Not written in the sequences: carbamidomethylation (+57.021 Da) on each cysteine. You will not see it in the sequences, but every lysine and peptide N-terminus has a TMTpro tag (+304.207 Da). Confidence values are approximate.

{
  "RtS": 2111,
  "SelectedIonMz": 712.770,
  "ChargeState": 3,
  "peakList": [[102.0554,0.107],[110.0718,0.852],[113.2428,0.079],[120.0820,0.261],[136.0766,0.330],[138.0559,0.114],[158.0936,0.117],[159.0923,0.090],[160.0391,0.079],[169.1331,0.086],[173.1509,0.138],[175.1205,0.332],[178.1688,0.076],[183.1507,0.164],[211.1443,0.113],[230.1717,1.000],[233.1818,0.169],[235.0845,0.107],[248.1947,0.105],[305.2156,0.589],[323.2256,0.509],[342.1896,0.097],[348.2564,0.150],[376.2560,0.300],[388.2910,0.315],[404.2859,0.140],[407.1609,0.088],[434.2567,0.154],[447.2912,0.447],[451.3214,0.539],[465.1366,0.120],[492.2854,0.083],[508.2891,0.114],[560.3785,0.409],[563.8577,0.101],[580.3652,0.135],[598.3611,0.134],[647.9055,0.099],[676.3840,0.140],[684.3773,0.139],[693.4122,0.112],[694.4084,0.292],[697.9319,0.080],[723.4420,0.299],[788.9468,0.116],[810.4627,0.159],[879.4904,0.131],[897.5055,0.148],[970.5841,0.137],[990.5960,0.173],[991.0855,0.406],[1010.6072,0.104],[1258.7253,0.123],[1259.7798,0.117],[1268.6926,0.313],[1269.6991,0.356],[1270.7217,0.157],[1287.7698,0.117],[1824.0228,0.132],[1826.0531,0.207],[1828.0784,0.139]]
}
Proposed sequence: AALYSSIKNEK (0.99)
Chemical formula: C78[13C]21H165N17[15N]6O27 | Cleavages seen: 10 of 10 | From protein: Isoform 2 of PH and SEC7 domain-containing protein 1 (Psd, Q5DTT2-2) | Residues: 66-76 | Species: Mus musculus | Observed mass: 2135.288 Da | Residues the ladder does not order: none
Fragment assignments:
  102.0554 imm. E
  136.0766 imm. Y
  305.2156 whole tag
  348.2564 a1
  376.2560 b1
  447.2912 b2
  451.3214 y1
  560.3785 b3
  563.8577 y4^2+
  580.3652 y2
  694.4084 y3
  723.4420 b4
  810.4627 b5
  879.4904 b6-H2O
  897.5055 b6

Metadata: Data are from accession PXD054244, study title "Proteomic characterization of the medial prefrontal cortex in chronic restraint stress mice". The sample was taken from Mus musculus. The sample: material: medial prefrontal cortex. Proteins were cut into peptides with trypsin. The mass spectrometer used for acquisition was Orbitrap Fusion Lumos.